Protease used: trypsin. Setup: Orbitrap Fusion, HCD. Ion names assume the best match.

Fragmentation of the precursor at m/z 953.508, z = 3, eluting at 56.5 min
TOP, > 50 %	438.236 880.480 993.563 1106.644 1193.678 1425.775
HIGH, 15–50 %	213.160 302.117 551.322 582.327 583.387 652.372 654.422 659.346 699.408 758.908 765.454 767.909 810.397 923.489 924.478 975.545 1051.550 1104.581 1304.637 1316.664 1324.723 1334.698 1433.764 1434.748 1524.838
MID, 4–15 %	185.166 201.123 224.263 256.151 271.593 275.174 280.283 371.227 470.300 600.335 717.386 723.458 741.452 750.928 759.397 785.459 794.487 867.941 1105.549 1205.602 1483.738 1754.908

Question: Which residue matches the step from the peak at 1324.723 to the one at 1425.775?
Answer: Gap of 101.052 observed, consistent with residue mass 101.048 for threonine (T).

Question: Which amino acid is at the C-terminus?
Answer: K, lysine.

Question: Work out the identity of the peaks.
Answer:
y2: 275.174
y3: 438.236
y4: 551.322
y5: 652.372
y6: 765.454
y7: 880.480
y8: 993.563
y9: 1106.644
y10: 1193.678
y11: 1324.723
y12: 1425.775
y13: 1524.838
y15: 1754.908
b2: 213.160
b5: 470.300
b6: 583.387
b7: 654.422
b8: 741.452
b10: 975.545
b11: 1104.581
b13: 1334.698
b14: 1433.764
b9-18: 794.487
b13-18: 1316.664
a2: 185.166
internal-VT: 201.123

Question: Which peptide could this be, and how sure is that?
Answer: {"IVVTGLASAYETEVTMSLLDLTLYQK": "almost certain"}
Probably co-isolated: NIATTVVPDAFFVGEFVGAIGSGYIADK (3+, m/z 953.49): b6 600.335, b7 699.408, y8 810.397, y9 923.489, y11 1051.550